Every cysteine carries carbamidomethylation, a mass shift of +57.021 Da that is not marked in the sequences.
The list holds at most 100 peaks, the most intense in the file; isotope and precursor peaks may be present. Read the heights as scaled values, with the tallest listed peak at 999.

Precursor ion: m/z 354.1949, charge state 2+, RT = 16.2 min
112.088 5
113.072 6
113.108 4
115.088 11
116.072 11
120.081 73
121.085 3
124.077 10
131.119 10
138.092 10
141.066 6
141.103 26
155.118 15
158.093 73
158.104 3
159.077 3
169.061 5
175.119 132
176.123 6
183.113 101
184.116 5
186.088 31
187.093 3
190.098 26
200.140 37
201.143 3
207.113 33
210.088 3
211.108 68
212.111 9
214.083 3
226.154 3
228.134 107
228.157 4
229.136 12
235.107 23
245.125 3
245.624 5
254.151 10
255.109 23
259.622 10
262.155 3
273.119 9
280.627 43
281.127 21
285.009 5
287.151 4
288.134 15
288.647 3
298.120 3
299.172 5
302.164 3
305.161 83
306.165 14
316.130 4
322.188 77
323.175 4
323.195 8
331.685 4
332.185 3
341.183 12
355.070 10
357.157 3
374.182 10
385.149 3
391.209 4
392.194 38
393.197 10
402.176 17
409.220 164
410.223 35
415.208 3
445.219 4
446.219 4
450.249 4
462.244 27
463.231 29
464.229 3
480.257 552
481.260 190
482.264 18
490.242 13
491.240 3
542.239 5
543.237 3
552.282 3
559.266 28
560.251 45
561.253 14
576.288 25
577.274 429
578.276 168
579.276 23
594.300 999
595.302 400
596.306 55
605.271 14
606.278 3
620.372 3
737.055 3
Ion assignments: y1 +R at 175.12, y2 +F at 322.19, y3 +S at 409.22, y4 +A at 480.26, y5 +N at 594.30, b2 +IN at 228.13, b3 +A at 299.17, y1-17 at 158.09, y2-17 at 305.16, y3-18 at 391.21, y3-17 at 392.19, y4-18 at 462.24, y4-17 at 463.23, y5-18 at 576.29, y5-17 at 577.27, y5-18^2+ at 288.65, b2-17 at 211.11, a2 at 200.14, internal AS-18 at 141.07, internal AS at 159.08, internal NA at 186.09, internal SF-28 at 207.11, internal SF at 235.11, internal NAS-18 at 255.11, internal NAS at 273.12, imm(R-17) at 112.09, imm(F) at 120.08, imm(F) M+1 at 121.09, y1 M+1 at 176.12, internal NA M+1 at 187.09, a2 M+1 at 201.14, b2-17 M+1 at 212.11, b2 M+1 at 229.14, y2-17 M+1 at 306.17, y3-17 M+1 at 393.20, y3 M+1 at 410.22, y4 M+1 at 481.26, y4 M+2 at 482.26, y5-17 M+1 at 578.28, y5-17 M+2 at 579.28, y5 M+1 at 595.30, y5 M+2 at 596.31
Sequences that fit: {"INASFR": "99%"}
Mods: none
Error: -1.4 ppm
Backbone bonds with an ion: 5 of 5
Source protein: Plasmalemma vesicle-associated protein (PLVAP, Q9BX97)
Taxon: Homo sapiens
Neutral mass: 706.375 Da
Order taken from the database: none

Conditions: The sample was taken from Homo sapiens. Digestion enzyme: trypsin. Fragmentation was carried out by HCD.